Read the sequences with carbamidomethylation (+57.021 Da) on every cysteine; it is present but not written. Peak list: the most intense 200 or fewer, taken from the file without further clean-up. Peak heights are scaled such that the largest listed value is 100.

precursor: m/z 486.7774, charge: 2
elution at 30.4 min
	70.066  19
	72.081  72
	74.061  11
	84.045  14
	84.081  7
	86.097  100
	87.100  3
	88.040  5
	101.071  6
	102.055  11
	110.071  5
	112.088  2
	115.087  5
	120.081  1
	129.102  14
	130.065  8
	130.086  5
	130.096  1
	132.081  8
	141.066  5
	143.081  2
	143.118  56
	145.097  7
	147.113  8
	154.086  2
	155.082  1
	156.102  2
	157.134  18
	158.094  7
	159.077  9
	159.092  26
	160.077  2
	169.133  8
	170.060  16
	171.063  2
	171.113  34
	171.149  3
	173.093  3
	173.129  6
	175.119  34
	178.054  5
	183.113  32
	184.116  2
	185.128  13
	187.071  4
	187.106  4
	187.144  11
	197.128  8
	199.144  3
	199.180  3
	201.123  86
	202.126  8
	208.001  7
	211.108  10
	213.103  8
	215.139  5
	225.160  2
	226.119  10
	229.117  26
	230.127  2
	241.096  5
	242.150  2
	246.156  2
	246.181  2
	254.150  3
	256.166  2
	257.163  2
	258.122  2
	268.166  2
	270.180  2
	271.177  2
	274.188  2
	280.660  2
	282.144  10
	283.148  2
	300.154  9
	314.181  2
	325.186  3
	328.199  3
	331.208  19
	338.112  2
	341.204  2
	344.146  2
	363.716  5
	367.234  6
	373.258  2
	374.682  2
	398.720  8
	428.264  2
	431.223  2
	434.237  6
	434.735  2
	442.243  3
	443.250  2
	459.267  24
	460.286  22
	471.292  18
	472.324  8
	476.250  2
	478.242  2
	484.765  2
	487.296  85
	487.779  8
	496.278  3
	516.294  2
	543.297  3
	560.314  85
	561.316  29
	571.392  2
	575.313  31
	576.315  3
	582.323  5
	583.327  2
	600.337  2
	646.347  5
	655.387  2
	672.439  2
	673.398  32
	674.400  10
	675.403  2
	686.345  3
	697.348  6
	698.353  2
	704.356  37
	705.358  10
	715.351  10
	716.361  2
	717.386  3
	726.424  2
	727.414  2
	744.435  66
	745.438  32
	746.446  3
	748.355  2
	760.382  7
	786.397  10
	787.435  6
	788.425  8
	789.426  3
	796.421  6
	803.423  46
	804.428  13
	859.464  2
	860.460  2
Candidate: EVALTQGVR
Chance of being right: 99%
PTMs: none
Elemental formula: C41H73N13O14
Theoretical neutral mass: 971.5400 Da
Precursor mass error: +0.3 ppm
Explained intensity: 54%
From protein: Glutamine synthetase (RAM_06190, A0A9R0NSD4)
Organism: Amycolatopsis mediterranei
Observed mass: 971.540 Da
Order not shown by the fragments: E1-V2
Fragment annotation:
m/z 72.081: V immonium
m/z 74.061: T immonium
m/z 84.045: E-H2O immonium
m/z 86.097: L/I immonium
m/z 87.100: L/I immonium+i
m/z 101.071: Q immonium
m/z 102.055: a1
m/z 112.088: R-NH3 immonium
m/z 143.118: int(VA-CO)
m/z 158.094: y1-NH3
m/z 171.113: int(VA)
m/z 175.119: y1
m/z 187.144: int(LT-CO)
m/z 197.128: int(LT-H2O)
m/z 201.123: a2
m/z 202.126: a2+i
m/z 211.108: b2-H2O
m/z 215.139: int(LT)
m/z 229.117: b2
m/z 257.163: y2-NH3
m/z 274.188: y2
m/z 280.660: y5^2
m/z 282.144: b3-H2O
m/z 283.148: b3-H2O+i
m/z 300.154: b3
m/z 314.181: y3-NH3
m/z 328.199: y6-H2O^2
m/z 331.208: y3
m/z 363.716: y7-H2O^2
m/z 442.243: y4-NH3
m/z 459.267: y4
m/z 496.278: b5-H2O
m/z 560.314: y5
m/z 561.316: y5+i
m/z 655.387: y6-H2O
m/z 673.398: y6
m/z 674.400: y6+i
m/z 675.403: y6+2i
m/z 726.424: y7-H2O
m/z 727.414: y7-NH3
m/z 744.435: y7
m/z 745.438: y7+i
m/z 746.446: y7+2i
Likely interfering peptide: IAAAGLTEAR, charge 2, m/z 486.78; its peaks: b2 185.128, y2 246.156, b3 256.166, y6 646.347, y7 717.386, y8 788.425, y9 859.464

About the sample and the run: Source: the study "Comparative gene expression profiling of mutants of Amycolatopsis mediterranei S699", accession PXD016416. The sample analysed here came from Amycolatopsis mediterranei S699. Sample conditions: material: cells. Proteins were proteolysed with trypsin. Instrument: Q Exactive.